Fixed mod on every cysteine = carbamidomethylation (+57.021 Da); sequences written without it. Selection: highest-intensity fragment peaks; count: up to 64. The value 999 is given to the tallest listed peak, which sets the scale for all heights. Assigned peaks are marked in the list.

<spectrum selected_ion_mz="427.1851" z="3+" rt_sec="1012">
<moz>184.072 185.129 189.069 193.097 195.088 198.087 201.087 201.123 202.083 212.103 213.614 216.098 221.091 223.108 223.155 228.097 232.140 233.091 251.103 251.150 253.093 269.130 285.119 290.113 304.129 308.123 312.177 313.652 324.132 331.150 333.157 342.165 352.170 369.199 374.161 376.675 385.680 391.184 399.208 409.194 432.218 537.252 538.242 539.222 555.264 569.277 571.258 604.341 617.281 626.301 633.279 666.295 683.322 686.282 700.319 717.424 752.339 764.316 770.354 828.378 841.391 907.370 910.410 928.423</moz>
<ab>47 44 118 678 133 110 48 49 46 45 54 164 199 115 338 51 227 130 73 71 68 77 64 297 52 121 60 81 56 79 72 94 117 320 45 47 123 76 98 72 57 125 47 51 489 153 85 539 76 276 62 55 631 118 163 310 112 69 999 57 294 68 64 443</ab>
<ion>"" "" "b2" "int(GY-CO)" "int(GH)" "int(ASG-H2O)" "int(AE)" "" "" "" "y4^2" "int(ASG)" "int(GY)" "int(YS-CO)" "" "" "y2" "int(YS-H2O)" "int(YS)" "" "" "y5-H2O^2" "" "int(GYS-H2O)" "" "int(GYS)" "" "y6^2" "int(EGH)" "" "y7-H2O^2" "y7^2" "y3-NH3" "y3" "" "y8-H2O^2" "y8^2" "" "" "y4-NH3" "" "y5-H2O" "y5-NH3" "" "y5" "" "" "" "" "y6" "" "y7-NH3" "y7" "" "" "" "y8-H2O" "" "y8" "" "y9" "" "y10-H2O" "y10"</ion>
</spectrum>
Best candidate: MGYSASGAEGHGR, probability 90%
Precursor error: -6.0 ppm; Backbone bonds with an ion: 10 of 12; Protein: Uncharacterized protein (LMXM_31_0360, E9B2F7); Measured neutral mass: 1278.533 Da; Order not shown by the fragments: M1-G2, G12-R13

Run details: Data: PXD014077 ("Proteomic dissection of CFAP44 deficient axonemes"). Source species: Leishmania mexicana MHOM/GT/2001/U1103. The protease used was trypsin. Tandem mass spectra were obtained on Q Exactive by means of HCD fragmentation.